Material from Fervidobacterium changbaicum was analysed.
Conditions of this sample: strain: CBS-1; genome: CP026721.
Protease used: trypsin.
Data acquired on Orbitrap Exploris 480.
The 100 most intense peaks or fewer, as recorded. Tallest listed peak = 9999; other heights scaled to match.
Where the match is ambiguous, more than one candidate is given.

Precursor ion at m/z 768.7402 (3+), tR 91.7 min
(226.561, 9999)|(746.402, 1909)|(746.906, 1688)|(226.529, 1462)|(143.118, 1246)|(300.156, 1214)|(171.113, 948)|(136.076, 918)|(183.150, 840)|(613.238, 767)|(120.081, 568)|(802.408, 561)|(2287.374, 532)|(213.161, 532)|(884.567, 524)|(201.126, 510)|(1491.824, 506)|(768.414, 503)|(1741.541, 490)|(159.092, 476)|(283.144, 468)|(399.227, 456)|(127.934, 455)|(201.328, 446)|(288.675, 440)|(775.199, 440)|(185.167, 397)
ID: GIEVVWEPIAGDYKQVLMTR
Assignment confidence: 0.60
Neutral mass: 2303.199 Da
Interpreted peaks: 746.402 y13++ | 746.906 y13++ iso1 | 143.118 a2+ | 300.156 b3+ | 171.113 b2+ | 136.076 imm(Y) | 802.408 y14-NH3++ | 1491.824 y13+ | 159.092 imm(W) | 399.227 b4+